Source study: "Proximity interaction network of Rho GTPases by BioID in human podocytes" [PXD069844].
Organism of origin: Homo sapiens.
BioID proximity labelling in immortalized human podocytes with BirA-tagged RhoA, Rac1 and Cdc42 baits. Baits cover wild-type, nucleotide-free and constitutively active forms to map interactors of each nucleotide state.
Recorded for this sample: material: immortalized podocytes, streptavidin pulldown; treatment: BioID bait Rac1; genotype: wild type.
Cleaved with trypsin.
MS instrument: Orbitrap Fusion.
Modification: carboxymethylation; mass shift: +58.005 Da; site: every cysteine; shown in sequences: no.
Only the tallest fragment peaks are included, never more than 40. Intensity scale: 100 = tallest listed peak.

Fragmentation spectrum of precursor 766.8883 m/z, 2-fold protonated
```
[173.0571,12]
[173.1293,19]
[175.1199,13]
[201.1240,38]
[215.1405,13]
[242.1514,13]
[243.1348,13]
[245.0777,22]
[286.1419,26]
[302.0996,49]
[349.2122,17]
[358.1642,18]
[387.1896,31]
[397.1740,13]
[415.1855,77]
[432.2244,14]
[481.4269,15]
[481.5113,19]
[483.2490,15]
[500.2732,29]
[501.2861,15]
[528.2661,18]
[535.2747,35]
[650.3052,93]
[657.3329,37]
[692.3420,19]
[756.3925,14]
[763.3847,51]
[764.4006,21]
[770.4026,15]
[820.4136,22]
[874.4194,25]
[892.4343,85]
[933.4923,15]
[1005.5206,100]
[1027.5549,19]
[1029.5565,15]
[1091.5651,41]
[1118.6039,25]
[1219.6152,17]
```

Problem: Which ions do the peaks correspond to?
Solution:
349.2122: y3 +TTK
535.2747: y5 +GE
650.3052: y6 +N(deam)
763.3847: y7 +I
892.4343: y8 +E
1005.5206: y9 +L
1118.6039: y10 +I
286.1419: b3 +IGD
415.1855: b4 +E
528.2661: b5 +I
770.4026: b7 +LE
874.4194: y8-H2O
397.1740: b4-H2O
387.1896: a4
500.2732: a5
173.0571: int. GD
215.1405: int. EI-CO
243.1348: int. EI
245.0777: int. DE
302.0996: int. GDE
358.1642: int. DEI

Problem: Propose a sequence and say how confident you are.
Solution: {"IGDEILEIN(deam)GETTK": 0.99}

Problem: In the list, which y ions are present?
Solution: y3, y5, y6, y7, y8, y9 and y10.

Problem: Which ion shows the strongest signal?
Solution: Ion: y9. m/z: 1005.5206. Corresponds to the last 9 residues (LEINGETTK), charge 1+.

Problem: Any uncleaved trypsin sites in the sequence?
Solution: None present.